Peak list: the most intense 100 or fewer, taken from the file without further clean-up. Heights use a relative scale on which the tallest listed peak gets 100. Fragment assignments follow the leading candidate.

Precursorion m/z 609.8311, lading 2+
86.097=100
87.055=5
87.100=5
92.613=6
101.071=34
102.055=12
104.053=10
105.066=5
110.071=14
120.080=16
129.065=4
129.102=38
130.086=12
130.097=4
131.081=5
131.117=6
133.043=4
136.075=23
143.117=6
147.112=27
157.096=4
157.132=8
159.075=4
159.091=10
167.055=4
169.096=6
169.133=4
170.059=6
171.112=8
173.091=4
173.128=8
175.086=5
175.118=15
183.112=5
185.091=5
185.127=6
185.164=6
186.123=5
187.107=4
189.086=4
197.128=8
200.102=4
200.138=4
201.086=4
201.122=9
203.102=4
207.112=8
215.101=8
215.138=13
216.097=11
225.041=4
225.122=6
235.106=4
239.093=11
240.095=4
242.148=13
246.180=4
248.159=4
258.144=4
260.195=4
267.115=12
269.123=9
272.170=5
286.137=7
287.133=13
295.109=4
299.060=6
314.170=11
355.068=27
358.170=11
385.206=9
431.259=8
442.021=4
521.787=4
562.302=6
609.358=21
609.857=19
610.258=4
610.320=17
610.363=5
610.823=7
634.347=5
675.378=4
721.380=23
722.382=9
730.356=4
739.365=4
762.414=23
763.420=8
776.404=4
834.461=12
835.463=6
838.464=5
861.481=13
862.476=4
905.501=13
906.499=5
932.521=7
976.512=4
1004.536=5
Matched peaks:
m/z 86.097: imm L/I
m/z 87.055: imm N
m/z 87.100: imm L/I 13C
m/z 101.071: imm Q
m/z 104.053: imm M
m/z 129.102: y1-H2O
m/z 130.086: y1-NH3
m/z 131.081: a2
m/z 147.112: y1
m/z 159.075: b2
m/z 258.144: int. AVS
m/z 260.195: y2
m/z 269.123: b3-H2O
m/z 287.133: b3
m/z 358.170: b4
m/z 431.259: y4
m/z 521.787: y10-H2O 2+
m/z 562.302: y5
m/z 675.378: y6
m/z 762.414: y7
m/z 763.420: y7 13C
m/z 861.481: y8
m/z 932.521: y9
Rank 1: ASQAVSLMGNIK
Probability: 99%
Modified residues: none; Molecular formula: C51H91N15O17S; Mass error: +3.1 ppm; Explained intensity: 37%; Backbone bonds with an ion: 9 of 11; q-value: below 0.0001; Source protein: D-2-hydroxyglutarate dehydrogenase, mitochondrial (D2HGDH, A0A671YKE4); Position in protein: 526-537; Species: Sparus aurata

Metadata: organism=Sparus aurata. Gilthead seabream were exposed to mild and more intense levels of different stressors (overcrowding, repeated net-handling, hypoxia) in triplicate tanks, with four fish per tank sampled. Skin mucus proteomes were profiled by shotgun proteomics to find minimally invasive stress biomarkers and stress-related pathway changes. Conditions of this sample: material: skin mucus; treatment: hypoxia. Protease: trypsin. MS used: Q Exactive.